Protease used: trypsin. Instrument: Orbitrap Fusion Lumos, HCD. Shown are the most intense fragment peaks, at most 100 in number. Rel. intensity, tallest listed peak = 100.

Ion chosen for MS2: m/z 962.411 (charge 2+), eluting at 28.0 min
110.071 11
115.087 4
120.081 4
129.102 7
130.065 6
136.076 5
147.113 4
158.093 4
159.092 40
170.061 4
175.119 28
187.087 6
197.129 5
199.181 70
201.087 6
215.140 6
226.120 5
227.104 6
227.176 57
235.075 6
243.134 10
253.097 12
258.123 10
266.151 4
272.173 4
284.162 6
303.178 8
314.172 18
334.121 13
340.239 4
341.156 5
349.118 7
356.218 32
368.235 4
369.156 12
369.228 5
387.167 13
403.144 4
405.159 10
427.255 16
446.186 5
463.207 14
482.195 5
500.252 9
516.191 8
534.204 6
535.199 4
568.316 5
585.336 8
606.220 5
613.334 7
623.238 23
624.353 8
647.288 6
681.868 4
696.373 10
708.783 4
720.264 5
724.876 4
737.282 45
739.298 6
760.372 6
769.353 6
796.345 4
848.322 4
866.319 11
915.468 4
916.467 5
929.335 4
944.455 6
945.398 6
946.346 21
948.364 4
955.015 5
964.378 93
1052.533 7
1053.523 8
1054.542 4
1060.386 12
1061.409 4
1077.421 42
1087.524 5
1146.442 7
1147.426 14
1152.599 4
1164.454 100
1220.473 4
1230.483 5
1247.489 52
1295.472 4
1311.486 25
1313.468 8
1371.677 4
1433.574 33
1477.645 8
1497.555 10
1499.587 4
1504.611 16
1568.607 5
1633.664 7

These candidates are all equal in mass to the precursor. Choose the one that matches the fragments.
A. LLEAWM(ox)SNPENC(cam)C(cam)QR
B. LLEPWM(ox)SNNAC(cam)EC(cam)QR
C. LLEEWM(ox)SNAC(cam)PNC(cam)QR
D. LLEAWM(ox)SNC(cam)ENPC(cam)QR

(A)
Matching b and y ions: 17 for A, 6 for B, 6 for C and 14 for D.

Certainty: very strong
Fragment matches:
ion	m/z
y1-NH3+	158.093
Imm-W	159.092
y1+	175.119
a2+	199.181
int(EA)	201.087
int(LE-CO)	215.140
int(PE)	227.104
b2+	227.176
int(M(ox)S)	235.075
int(LE)	243.134
int(AW)	258.123
y2+	303.178
int(LEA)	314.172
int(WM(ox))	334.121
int(M(ox)SN)	349.118
b3+	356.218
int(EAW-H2O)	369.156
int(EAW)	387.167
int(AWM(ox))	405.159
b4+	427.255
y3-NH3+	446.186
y3+	463.207
y7++	482.195
int(LEAW)	500.252
int(EAWM(ox))	534.204
int(WM(ox)SN)	535.199
a5+	585.336
b5+	613.334
y4+	623.238
b6-CH4SO+	696.373
y5+	737.282
b6+	760.372
y6-H2O+	848.322
y6+	866.319
y7-NH3+	946.346
y8-NH3+	1060.386
y8+	1077.421
y9-H2O+	1146.442
y9-NH3+	1147.426
y9+	1164.454
y10-CH4SO+	1247.489
y10+	1311.486
y11-CH4SO+	1433.574
y11+	1497.555
y12-CH4SO+	1504.611
y12+	1568.607